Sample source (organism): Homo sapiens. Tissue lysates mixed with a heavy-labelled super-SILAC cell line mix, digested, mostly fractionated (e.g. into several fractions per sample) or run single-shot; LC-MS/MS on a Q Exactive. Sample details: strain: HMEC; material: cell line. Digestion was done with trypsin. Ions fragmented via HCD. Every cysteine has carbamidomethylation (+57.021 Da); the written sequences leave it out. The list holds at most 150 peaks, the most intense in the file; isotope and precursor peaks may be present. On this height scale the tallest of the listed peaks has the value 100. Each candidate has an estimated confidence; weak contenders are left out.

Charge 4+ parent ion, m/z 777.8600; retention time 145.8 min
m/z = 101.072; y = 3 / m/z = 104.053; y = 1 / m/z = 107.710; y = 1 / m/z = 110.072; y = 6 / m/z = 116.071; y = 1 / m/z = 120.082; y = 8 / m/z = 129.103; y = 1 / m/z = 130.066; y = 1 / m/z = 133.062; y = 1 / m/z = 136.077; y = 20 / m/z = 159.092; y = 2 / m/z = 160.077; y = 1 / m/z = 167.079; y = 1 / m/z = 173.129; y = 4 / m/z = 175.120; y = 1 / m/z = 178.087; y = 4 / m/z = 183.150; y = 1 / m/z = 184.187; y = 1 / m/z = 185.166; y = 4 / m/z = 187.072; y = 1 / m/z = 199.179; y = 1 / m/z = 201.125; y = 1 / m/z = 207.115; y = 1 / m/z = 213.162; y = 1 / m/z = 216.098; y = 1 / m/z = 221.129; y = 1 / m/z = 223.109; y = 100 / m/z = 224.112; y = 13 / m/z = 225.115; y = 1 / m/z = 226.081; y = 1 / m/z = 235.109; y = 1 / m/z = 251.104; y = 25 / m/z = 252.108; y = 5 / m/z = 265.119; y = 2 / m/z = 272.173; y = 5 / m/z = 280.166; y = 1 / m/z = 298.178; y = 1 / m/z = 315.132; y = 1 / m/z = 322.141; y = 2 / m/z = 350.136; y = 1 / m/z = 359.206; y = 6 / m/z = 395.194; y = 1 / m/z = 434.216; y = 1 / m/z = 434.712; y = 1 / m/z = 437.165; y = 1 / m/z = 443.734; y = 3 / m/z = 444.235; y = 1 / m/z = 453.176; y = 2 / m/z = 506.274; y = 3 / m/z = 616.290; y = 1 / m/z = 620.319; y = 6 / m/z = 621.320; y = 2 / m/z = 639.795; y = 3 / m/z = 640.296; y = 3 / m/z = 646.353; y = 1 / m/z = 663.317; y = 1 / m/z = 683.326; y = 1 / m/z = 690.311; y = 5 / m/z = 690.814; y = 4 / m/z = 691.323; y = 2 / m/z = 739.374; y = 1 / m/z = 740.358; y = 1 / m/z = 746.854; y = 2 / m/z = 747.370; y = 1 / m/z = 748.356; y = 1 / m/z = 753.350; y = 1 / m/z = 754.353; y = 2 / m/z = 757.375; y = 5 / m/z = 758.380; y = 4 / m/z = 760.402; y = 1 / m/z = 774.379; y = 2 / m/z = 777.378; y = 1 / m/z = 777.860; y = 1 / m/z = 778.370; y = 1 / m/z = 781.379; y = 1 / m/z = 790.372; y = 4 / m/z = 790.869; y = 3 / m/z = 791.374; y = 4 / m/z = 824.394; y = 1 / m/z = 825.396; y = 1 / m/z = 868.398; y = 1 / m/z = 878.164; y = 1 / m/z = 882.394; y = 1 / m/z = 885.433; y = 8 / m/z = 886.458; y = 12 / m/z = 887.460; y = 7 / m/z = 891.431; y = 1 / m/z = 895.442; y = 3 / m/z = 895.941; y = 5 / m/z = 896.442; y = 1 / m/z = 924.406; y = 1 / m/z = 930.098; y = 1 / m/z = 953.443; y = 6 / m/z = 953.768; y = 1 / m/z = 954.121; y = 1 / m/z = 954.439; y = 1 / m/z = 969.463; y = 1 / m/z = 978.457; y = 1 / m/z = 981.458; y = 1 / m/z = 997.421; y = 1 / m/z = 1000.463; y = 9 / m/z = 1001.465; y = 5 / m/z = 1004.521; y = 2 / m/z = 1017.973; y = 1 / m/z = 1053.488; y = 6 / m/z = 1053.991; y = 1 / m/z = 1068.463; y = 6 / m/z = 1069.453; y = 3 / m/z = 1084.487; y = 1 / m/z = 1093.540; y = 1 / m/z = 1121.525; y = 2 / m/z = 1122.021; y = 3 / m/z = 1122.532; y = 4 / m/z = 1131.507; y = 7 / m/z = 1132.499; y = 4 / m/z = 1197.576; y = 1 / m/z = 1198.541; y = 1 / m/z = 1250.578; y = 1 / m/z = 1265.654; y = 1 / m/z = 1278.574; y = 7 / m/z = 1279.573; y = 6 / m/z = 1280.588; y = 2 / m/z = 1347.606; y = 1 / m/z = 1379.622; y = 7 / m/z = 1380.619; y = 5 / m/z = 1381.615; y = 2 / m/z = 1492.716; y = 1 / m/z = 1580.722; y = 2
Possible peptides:
- SYADQ(+0.98)STLHAEDPLSITFMDQHNFSPR	85%
- SYADQSTLHAEDPLSITFMDQHNFSPR via the M+1 peak	15%
Either deamidation, or the instrument picked a heavier isotope.
PTMs: deamidation on Q5 | Chemical formula: C135H198N36O47S | Mass error: +5.7 ppm | Cleavages seen: 18 of 26 | Protein match: Receptor-type tyrosine-protein phosphatase kappa (PTPRK, Q15262) | Organism: Homo sapiens | Observed mass: 3107.411 Da
Matched peaks for the first candidate: 175.120 -> y1; 272.173 -> y2; 359.206 -> y3; 506.274 -> y4; 620.319 -> y5; 757.375 -> y6; 885.433 -> y7; 1000.463 -> y8; 1131.507 -> y9; 1278.574 -> y10; 639.795 -> y10^2; 1379.622 -> y11; 690.311 -> y11^2; 1492.716 -> y12; 746.854 -> y12^2; 790.372 -> y13^2; 895.442 -> y15^2; 1121.525 -> y19^2; 953.443 -> y25^3; 251.104 -> b2; 322.141 -> b3; 437.165 -> b4; 739.374 -> y6-H2O; 434.216 -> y7-H2O^2; 223.109 -> a2; 777.860 -> precursor^4; 173.129 -> internal LS-CO; 187.072 -> internal AD; 201.125 -> internal LS; 207.115 -> internal YA-CO; 235.109 -> internal YA; 280.166 -> internal PLS-H2O; 298.178 -> internal PLS; 350.136 -> internal YAD; 453.176 -> internal HAED; 101.072 -> immonium Q; 104.053 -> immonium M; 110.072 -> immonium H; 120.082 -> immonium F; 136.077 -> immonium Y; 224.112 -> a2 M+1; 225.115 -> a2 M+2; 252.108 -> b2 M+1; 621.320 -> y5 M+1; 640.296 -> y10^2 M+1; 690.814 -> y11^2 M+1; 758.380 -> y6 M+1; 790.869 -> y13^2 M+1; 791.374 -> y13^2 M+2; 895.941 -> y15^2 M+1; 896.442 -> y15^2 M+2; 1001.465 -> y8 M+1; 1122.021 -> y19^2 M+1; 1122.532 -> y19^2 M+2; 1279.573 -> y10 M+1; 1380.619 -> y11 M+1; 1381.615 -> y11 M+2